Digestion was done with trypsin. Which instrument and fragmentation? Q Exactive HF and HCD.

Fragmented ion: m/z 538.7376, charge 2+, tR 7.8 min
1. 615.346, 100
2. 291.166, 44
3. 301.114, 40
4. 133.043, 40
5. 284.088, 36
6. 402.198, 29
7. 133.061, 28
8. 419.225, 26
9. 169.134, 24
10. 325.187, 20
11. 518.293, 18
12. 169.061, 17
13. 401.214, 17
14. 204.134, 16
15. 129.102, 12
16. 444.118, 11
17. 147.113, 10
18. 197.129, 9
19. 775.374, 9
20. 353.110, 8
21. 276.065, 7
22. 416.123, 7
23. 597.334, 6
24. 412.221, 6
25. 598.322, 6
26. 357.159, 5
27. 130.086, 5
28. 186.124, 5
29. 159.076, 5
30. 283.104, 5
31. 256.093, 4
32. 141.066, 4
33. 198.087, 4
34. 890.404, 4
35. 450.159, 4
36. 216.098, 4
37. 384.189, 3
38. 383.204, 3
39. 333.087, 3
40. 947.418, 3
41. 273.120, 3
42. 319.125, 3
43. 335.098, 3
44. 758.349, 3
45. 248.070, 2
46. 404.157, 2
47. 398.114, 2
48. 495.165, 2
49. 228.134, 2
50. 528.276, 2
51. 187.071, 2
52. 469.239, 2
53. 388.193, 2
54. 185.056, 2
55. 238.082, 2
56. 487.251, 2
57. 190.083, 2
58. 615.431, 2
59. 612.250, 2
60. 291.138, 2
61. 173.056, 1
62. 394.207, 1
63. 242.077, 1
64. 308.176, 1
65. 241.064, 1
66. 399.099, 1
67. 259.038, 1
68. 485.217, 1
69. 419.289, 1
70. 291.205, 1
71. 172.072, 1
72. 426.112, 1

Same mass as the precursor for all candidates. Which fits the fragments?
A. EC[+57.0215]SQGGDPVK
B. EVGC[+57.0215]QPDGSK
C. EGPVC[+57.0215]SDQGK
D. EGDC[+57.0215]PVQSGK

Best fit: D
Matched ions (b and y): 3 for A, 3 for B, 5 for C and 12 for D.

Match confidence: very strong, 99%
Identified fragments:
615.346 → y6
291.166 → y3
133.043 → imm. C(cam)
284.088 → b3-H2O
402.198 → y4-NH3
419.225 → y4
169.134 → internal PV-CO
325.187 → internal PVQ
518.293 → y5
169.061 → b2-H2O
401.214 → y4-H2O
204.134 → y2
129.102 → y1-H2O
444.118 → b4-H2O
147.113 → y1
197.129 → internal PV
775.374 → y7
276.065 → internal DC[+57.0215]
597.334 → y6-H2O
412.221 → internal PVQS
598.322 → y6-NH3
357.159 → internal C[+57.0215]PV
130.086 → y1-NH3
186.124 → y2-H2O
159.076 → a2
198.087 → internal QS-H2O
890.404 → y8
216.098 → internal QS
333.087 → internal GDC[+57.0215]
947.418 → y9
273.120 → internal QSG
758.349 → y7-NH3
248.070 → internal DC[+57.0215]-CO
228.134 → internal VQ
187.071 → b2
469.239 → internal PVQSG
388.193 → y7++
173.056 → internal GD
308.176 → y6++
485.217 → internal C[+57.0215]PVQ